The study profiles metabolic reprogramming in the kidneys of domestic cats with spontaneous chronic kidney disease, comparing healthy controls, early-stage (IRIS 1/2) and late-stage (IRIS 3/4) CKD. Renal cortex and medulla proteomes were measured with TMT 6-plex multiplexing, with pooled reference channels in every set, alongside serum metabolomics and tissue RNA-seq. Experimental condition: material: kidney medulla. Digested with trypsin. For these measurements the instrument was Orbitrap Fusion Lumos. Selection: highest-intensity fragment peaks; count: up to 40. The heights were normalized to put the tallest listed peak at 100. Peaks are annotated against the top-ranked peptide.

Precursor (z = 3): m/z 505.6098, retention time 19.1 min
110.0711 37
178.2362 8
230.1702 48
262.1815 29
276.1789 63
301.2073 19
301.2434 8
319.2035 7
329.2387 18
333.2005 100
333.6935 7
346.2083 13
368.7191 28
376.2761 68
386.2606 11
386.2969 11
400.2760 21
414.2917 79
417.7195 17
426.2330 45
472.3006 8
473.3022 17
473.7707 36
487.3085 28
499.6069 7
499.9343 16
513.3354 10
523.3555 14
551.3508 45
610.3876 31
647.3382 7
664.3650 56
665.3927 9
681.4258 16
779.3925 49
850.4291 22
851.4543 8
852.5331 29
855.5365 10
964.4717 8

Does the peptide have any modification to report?
Yes, the peptide has a TMT 6/10/11-plex tag on the N-terminus, carbamidomethylation on C7 and a TMT 6/10/11-plex tag on K9.

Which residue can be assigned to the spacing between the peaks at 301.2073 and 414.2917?
The spacing comes out at 113.0844. That corresponds to leucine or isoleucine (L/I), residue mass 113.0841.

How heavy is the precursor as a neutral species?
The value is 1513.808 Da, the product of (m/z − 1.00728) and 3.

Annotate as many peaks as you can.
110.0711: Imm-H
230.1702: tag ion
276.1789: b3++
301.2073: b1+
333.2005: b4++
368.7191: b5++
376.2761: y1+
386.2969: a2+
414.2917: b2+
417.7195: b6-NH3++
426.2330: b6++
487.3085: y2-NH3+
499.6069: precursor-H2O+++
499.9343: precursor-NH3+++
523.3555: a3+
551.3508: b3+
647.3382: y3-NH3+
664.3650: y3+
665.3927: b4+
779.3925: y4+
850.4291: y5+
851.4543: b6+
964.4717: y6+

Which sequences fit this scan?
[TMT6plex]-ALHNADC[Carbamidomethyl]QK[TMT6plex] (99%)

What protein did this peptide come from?
Pleiotrophin (PTN, A0ABI7WYK5), residues 125 to 133.